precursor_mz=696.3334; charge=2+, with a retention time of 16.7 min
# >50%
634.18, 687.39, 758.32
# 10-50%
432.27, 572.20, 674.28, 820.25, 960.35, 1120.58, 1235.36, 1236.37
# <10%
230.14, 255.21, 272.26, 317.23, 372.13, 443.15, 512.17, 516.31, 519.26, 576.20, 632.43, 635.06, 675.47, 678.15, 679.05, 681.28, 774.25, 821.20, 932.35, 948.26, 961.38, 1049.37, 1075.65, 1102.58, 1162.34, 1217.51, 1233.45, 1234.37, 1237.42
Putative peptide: [TMT6plex]-SDSDGEQTAPR, probability 99%
Monoisotopic mass: 1390.6527 Da
Error: -0.4 ppm
Taxon: Mus musculus
Order taken from the database: G5-E6
Ions assigned: 272.26 [y2], 572.20 [y5], 758.32 [y7], 960.35 [y9], 317.23 [b1], 432.27 [b2], 519.26 [b3], 634.18 [b4], 820.25 [b6], 948.26 [b7], 1049.37 [b8], 1120.58 [b9], 1217.51 [b10], 255.21 [y2-17], 687.39 [precursor-18^2], 635.06 [b4+i], 821.20 [b6+i], 961.38 [y9+i]

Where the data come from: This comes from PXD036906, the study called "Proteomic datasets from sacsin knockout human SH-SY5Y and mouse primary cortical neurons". The sample derives from Mus musculus. Proteolysis: trypsin. Spectra were acquired by CID fragmentation. Expect fragment mass errors of up to 0.5 m/z.